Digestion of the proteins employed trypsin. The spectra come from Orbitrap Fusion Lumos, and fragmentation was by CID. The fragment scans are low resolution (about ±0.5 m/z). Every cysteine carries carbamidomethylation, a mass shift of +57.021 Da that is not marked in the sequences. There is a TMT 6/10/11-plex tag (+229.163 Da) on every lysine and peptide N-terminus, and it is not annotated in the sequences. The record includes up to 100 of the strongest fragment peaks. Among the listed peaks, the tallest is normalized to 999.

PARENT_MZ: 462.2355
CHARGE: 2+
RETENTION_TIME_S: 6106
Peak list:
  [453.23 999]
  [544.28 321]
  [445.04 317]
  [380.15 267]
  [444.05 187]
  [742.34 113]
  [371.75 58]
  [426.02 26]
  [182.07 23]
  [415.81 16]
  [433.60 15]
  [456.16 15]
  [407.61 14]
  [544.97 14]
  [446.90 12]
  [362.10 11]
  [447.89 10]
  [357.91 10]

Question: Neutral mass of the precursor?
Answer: 922.456 Da [(m/z − 1.00728) × 2].

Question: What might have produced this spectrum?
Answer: DAGAPTY 95%

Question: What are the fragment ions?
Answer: 182.07: y_1, 380.15: y_3, 445.04: a_3, 453.23: prec-H2O++, 544.28: b_4, 742.34: b_6

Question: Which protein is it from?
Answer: Liver carboxylesterase B-1 (Q63010), residues 437 to 443; it is shared, with other genes numbering 6.

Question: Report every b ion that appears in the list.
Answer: b4 and b6.